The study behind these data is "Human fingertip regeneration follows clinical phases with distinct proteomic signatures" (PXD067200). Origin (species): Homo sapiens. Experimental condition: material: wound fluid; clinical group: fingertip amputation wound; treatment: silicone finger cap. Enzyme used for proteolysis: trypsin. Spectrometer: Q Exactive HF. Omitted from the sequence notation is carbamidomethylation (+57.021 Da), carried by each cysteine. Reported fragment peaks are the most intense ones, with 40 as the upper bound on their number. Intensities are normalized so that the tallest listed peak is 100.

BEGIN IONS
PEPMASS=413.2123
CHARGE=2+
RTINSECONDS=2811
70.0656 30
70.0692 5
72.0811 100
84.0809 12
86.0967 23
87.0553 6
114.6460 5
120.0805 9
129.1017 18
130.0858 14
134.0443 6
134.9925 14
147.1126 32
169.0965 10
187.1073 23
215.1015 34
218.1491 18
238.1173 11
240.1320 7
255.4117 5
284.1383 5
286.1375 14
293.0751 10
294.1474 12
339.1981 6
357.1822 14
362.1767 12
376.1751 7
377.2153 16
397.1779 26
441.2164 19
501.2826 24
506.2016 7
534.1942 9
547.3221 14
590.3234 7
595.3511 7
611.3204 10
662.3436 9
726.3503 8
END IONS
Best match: VDAVFM[+15.9949]K
Probability: 0.99
PTMs: oxidation on M6 | Molecular formula: C37H60N8O11S | Calculated mass: 824.4102 Da | Error: -0.2 ppm | Bond coverage: 6 of 6 | Species: Homo sapiens | Measured neutral mass: 824.410 Da | Order not fixed by the main ion series: none
Peak labels:
72.0811: imm. V
84.0809: imm. K-17
120.0805: imm. F
129.1017: y1-18
130.0858: y1-17
147.1126: y1
187.1073: a2
215.1015: b2
286.1375: b3
294.1474: y2
377.2153: y3-64
441.2164: y3
547.3221: y5-64
611.3204: y5
726.3503: y6